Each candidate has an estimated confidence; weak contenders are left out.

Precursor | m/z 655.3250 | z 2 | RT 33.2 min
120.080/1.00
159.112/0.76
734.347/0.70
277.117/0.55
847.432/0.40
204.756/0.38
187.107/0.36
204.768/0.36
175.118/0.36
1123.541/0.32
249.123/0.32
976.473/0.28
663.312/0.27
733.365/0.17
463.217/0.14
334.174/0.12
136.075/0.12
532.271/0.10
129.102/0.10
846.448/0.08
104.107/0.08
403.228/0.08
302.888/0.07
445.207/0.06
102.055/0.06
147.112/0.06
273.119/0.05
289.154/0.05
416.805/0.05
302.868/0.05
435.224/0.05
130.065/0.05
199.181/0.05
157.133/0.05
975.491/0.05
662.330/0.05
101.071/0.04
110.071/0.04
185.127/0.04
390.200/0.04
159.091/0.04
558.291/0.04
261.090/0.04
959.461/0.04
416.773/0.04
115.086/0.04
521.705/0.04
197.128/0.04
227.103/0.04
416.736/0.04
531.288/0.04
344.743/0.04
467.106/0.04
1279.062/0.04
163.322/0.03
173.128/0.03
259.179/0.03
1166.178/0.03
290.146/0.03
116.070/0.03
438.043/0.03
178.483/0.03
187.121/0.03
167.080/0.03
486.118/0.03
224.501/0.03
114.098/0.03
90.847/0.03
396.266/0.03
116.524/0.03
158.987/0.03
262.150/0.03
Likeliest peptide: SVFEIAMELN(deam)R, 0.99
Mods: deamidation on N10 | Chemical formula: C57H92N14O19S | Mass error: -2.2 ppm | Bonds covered: 9 of 10 | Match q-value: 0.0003 | Source protein: Lipoamide acyltransferase component of branched-chain alpha-keto acid dehydrogenase complex, mitochondrial (Dbt, P53395)
Matched peaks:
Imm-E: 102.06
Imm-F: 120.08
internal IA-CO: 157.13
a2: 159.11
y1: 175.12
internal IA: 185.13
b2: 187.11
internal FE-CO: 249.12
internal ME: 261.09
y2-NH3: 273.12
internal FE: 277.12
y2: 290.15
b3: 334.17
internal FEI: 390.20
y3: 403.23
a4: 435.22
b4-H2O: 445.21
b4: 463.22
y4: 532.27
b5-H2O: 558.29
y5: 663.31
y6: 734.35
y7: 847.43
y8: 976.47
y9: 1123.54

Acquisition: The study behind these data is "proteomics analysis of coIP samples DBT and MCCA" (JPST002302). organism=Mus musculus. Experimental condition: genotype: wild type; treatment: anti-DBT antibody pull-down. Digestion: trypsin. Acquired on Q Exactive with HCD.